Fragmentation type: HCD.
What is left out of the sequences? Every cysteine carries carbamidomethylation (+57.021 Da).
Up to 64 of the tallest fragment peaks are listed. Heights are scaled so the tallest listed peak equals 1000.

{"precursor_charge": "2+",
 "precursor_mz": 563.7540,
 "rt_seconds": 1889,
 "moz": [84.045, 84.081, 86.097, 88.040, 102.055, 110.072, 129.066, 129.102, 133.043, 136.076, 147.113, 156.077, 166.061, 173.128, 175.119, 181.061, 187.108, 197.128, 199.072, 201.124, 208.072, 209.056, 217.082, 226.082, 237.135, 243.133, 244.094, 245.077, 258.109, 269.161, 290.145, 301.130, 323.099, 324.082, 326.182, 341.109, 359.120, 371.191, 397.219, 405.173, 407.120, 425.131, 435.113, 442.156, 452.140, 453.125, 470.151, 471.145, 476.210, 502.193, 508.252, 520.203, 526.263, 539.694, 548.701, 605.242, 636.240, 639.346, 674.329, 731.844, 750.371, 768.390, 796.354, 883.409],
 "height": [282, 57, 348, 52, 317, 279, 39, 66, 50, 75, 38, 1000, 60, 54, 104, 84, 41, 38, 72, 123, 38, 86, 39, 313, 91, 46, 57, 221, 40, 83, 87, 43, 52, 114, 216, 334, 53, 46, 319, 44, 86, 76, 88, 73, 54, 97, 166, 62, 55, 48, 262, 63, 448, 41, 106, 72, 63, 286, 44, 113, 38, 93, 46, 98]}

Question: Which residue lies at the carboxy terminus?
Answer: Histidine, H.

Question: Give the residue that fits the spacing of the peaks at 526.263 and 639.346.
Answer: The residue mass of leucine or isoleucine (L/I) is 113.084, which matches the gap of 113.083.

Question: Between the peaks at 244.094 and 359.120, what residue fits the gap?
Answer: A residue mass of 115.027, that of aspartate (D), matches the observed gap of 115.026.

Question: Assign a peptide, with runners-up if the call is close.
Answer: ENDEIEAGIH 0.99

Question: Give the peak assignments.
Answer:
* 156.08 = y1+ +H
* 269.16 = y2+ +I
* 326.18 = y3+ +G
* 397.22 = y4+ +A
* 526.26 = y5+ +E
* 639.35 = y6+ +I
* 768.39 = y7+ +E
* 883.41 = y8+ +D
* 244.09 = b2+ +EN
* 359.12 = b3+ +D
* 508.25 = y5-H2O+
* 750.37 = y7-H2O+
* 226.08 = b2-H2O+
* 341.11 = b3-H2O+
* 470.15 = b4-H2O+
* 102.06 = a1+
* 129.07 = internal AG
* 217.08 = internal DE-CO
* 243.13 = internal EI
* 245.08 = internal DE
* 258.11 = internal EAG
* 371.19 = internal IEAG
* 84.05 = immonium E-H2O
* 86.10 = immonium L/I
* 88.04 = immonium D
* 110.07 = immonium H

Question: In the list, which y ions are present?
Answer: y1, y2, y3, y4, y5, y6, y7 and y8.

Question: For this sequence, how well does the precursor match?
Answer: The calculated m/z comes out at 563.7542, for an error of -0.3 ppm.

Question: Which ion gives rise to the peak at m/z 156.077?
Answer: The ion y1+ accounts for m/z 156.077: the last residue (H), charge 1+.